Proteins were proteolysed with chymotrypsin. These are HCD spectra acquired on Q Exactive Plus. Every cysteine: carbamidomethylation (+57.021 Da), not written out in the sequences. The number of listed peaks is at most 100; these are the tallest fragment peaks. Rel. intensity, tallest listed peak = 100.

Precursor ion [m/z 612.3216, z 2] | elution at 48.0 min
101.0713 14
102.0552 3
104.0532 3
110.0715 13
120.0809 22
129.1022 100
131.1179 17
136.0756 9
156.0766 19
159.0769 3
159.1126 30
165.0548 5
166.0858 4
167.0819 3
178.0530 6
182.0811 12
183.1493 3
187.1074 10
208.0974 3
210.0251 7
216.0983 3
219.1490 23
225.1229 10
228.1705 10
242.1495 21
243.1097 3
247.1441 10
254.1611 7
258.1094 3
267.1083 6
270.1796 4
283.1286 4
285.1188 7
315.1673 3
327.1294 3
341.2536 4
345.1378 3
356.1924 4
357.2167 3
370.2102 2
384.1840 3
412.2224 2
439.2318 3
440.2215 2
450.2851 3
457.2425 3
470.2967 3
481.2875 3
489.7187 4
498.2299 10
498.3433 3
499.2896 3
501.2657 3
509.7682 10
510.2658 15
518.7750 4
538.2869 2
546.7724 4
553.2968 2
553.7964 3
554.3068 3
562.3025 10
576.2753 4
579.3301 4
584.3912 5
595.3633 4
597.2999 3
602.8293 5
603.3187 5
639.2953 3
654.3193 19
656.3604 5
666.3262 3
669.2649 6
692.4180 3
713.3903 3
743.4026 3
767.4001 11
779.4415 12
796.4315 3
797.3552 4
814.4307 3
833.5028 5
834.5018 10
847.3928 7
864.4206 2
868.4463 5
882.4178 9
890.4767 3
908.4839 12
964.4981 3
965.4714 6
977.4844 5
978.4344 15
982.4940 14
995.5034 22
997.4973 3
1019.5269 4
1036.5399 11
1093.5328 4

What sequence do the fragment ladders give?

Neutral mass 1222.629 Da (precursor m/z 612.3216, 2+).

y ladder, read from the C-terminal end, beginning with water plus a proton (19.018):
y1 156.0766: +137.0588 = H
y2 285.1188: +129.0422 = E
y3 384.1840: +99.0652 = V
y4 498.2299: +114.0459 = N
y5 597.2999: +99.0700 = V
y6 654.3193: +57.0194 = G
y7 767.4001: +113.0808 = L/I
y8 868.4463: +101.0462 = T
y9 982.4940: +114.0477 = N
Final y -> MH+: 241.14 = maybe L/I + Q; order not shown

b series, N-terminal end first, starting from the mass of a proton (1.007):
b2 242.1495: +241.1422 = maybe L/I + Q; order not shown
b3 356.1924: +114.0429 = N
b4 457.2425: +101.0501 = T

Partial sequence: <gap 241.1422>NTLGVNVEH. Read L as L or I.

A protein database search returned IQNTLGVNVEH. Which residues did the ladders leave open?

IQ weighs 241.143, for the gap of 241.1422.
Its calculated mass is 1222.631 Da, and the precursor gives 1222.629.

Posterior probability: 99%
What each peak is: {"101.07": "imm(Q)", "102.06": "imm(E)", "110.07": "imm(H)", "156.08": "y1", "225.12": "b2-NH3", "242.15": "b2", "267.11": "y2-H2O", "270.18": "int. LGV", "285.12": "y2", "356.19": "b3", "370.21": "int. GVNV", "384.18": "y3", "439.23": "b4-H2O", "457.24": "b4", "498.23": "y4", "546.77": "y10-H2O^2", "553.30": "b5-NH3", "597.30": "y5", "603.32": "precursor-H2O^2", "654.32": "y6", "767.40": "y7", "868.45": "y8", "965.47": "y9-NH3", "982.49": "y9", "1093.53": "y10-NH3"}